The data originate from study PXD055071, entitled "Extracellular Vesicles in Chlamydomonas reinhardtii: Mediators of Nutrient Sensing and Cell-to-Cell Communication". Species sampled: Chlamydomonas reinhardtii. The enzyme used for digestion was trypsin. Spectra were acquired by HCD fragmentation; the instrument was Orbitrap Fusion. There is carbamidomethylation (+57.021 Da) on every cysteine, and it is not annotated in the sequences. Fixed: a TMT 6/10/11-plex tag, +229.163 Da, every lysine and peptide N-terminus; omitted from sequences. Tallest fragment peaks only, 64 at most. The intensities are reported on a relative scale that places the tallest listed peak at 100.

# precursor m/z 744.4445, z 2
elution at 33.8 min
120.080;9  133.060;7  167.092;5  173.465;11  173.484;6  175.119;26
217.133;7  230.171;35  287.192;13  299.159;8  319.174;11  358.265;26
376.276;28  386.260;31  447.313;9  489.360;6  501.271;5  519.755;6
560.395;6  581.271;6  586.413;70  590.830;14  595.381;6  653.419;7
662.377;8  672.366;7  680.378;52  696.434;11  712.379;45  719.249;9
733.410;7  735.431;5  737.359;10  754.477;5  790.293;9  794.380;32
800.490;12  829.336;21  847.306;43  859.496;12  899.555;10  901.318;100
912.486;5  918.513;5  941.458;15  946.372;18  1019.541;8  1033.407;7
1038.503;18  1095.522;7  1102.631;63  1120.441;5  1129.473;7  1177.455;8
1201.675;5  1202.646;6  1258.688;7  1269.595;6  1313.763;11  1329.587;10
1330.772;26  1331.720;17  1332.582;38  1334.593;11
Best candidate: GVPGLFVLSVDR, probability 0.99
Modified residues: only the fixed ones; Molecular formula: C66[13C]4H115N16[15N]O18; Monoisotopic mass: 1486.8711 Da; Mass error: +2.3 ppm; Matched intensity: 23%; Backbone bonds with an ion: 6 of 11; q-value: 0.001
Annotation:
120.080: imm(F)
175.119: y1
230.171: whole tag
287.192: b1
358.265: a2
386.260: b2
653.419: b5
735.431: precursor-H2O++
800.490: b6
899.555: b7
1102.631: y10
1313.763: b11